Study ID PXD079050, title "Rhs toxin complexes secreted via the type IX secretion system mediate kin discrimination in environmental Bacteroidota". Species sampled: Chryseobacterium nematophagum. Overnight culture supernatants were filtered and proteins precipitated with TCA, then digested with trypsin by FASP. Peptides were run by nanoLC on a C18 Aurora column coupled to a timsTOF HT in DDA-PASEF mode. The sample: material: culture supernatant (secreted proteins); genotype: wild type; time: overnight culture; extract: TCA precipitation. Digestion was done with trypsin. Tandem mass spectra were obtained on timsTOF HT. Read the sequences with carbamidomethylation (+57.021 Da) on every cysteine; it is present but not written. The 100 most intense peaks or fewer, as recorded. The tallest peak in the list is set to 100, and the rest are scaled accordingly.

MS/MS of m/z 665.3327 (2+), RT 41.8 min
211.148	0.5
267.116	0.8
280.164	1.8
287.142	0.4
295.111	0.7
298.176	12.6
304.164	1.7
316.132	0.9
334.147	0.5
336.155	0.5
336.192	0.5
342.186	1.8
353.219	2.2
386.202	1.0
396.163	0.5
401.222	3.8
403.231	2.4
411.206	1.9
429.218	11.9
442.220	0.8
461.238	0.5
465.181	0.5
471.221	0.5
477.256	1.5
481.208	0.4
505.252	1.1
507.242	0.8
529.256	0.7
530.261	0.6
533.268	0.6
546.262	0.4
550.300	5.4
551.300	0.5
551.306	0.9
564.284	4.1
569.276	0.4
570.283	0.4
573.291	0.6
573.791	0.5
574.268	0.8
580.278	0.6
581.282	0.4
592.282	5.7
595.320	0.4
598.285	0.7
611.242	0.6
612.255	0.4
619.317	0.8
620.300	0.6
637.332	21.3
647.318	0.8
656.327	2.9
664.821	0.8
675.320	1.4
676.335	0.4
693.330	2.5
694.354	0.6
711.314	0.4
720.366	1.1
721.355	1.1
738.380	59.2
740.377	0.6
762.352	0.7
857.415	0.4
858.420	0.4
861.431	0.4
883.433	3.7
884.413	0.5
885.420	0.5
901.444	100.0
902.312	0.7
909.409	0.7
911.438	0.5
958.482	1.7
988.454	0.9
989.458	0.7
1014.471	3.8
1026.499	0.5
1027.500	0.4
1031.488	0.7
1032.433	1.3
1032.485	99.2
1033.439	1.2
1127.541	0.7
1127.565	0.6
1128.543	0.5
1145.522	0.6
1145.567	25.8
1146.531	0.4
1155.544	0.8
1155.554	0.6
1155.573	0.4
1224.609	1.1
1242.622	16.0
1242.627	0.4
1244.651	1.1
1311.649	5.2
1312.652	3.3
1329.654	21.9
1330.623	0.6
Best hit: SPIMYTSFVER
Estimated confidence: high
Mods: none
Elemental formula: C60H92N14O18S
Precursor mass error: +5.5 ppm
Bond coverage: 10 of 10
Protein match: Alkyl hydroperoxide reductase (D1632_09665, A0A3M7LCQ6)
Species: Chryseobacterium nematophagum
Neutral mass: 1328.651 Da
Ions assigned: int MY-CO at 267.116 | b3-H2O at 280.164 | int MY at 295.111 | b3 at 298.176 | y2 at 304.164 | int TSF at 336.155 | int PIM at 342.186 | y3-NH3 at 386.202 | int MYT at 396.163 | a4 at 401.222 | y3 at 403.231 | b4-H2O at 411.206 | b4 at 429.218 | y7-H2O++ at 442.220 | int PIMY at 505.252 | y4-NH3 at 533.268 | y4 at 550.300 | y4 isotope at 551.300 | y4 isotope at 551.306 | y9-H2O++ at 564.284 | y9++ at 573.291 | y9++ isotope at 573.791 | b5-H2O at 574.268 | b5 at 592.282 | y5-H2O at 619.317 | y5-NH3 at 620.300 | y5 at 637.332 | parent-H2O++ at 656.327 | b6-H2O at 675.320 | b6 at 693.330 | y6-H2O at 720.366 | y6-NH3 at 721.355 | y6 at 738.380 | b7-H2O at 762.352 | y7-H2O at 883.433 | y7-NH3 at 884.413 | y7-NH3 isotope at 885.420 | y7 at 901.444 | y8-H2O at 1014.471 | b9 at 1026.499 | b9 isotope at 1027.500 | y8 at 1032.485 | a10 at 1127.541 | y9-H2O at 1127.565 | a10 isotope at 1128.543 | y9 at 1145.567 | b10 at 1155.544 | y10-H2O at 1224.609 | y10 at 1242.622 | parent at 1329.654